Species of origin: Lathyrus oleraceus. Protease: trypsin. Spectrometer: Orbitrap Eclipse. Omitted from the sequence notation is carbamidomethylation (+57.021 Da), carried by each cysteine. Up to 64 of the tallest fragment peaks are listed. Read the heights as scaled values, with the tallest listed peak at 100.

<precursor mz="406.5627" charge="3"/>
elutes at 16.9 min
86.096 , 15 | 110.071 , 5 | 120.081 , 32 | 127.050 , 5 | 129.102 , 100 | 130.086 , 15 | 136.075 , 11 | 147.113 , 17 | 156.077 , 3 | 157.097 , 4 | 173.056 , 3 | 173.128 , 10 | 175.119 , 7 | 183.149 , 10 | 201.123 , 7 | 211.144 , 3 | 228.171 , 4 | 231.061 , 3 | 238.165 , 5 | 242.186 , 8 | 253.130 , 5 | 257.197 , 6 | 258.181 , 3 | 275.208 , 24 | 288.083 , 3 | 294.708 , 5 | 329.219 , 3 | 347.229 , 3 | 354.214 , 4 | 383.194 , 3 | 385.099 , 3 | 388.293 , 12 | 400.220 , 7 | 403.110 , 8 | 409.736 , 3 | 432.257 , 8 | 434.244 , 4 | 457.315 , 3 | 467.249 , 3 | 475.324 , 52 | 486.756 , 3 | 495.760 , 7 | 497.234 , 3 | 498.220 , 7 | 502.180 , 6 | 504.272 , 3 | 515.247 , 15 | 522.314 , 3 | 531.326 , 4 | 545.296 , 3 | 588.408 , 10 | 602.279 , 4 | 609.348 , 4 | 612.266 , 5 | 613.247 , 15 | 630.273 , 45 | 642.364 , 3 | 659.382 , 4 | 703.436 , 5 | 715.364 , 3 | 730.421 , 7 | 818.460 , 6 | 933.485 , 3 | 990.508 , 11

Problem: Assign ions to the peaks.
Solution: 147.113 -> y1+, 275.208 -> y2+, 388.293 -> y3+, 475.324 -> y4+, 238.165 -> y4++, 588.408 -> y5+, 294.708 -> y5++, 703.436 -> y6+, 818.460 -> y7+, 409.736 -> y7++, 933.485 -> y8+, 467.249 -> y8++, 990.508 -> y9+, 495.760 -> y9++, 545.296 -> y10++, 228.171 -> b2+, 400.220 -> b4+, 515.247 -> b5+, 630.273 -> b6+, 129.102 -> y1-H2O+, 130.086 -> y1-NH3+, 258.181 -> y2-NH3+, 457.315 -> y4-H2O+, 486.756 -> y9-H2O++, 211.144 -> b2-NH3+, 383.194 -> b4-NH3+, 497.234 -> b5-H2O+, 498.220 -> b5-NH3+, 612.266 -> b6-H2O+, 613.247 -> b6-NH3+, 257.197 -> a3+, 602.279 -> a6+, 157.097 -> internal-VG, 173.056 -> internal-GD, 173.128 -> internal-LS-CO, 201.123 -> internal-LS, 231.061 -> internal-DD, 242.186 -> internal-LK, 288.083 -> internal-GDD, 329.219 -> internal-SLK, 403.110 -> internal-GDDD, 86.096 -> imm. L/I

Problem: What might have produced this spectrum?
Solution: KVGDDDLSLKK
Estimated confidence: 0.99
Not ruled out: -

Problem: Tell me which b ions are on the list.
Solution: b2, b4, b5 and b6.

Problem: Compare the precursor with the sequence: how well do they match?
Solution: The theoretical m/z is 406.5627, which gives an error of 0.0 ppm.

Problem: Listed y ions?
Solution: y1, y2, y3, y4, y5, y6, y7, y8, y9 and y10.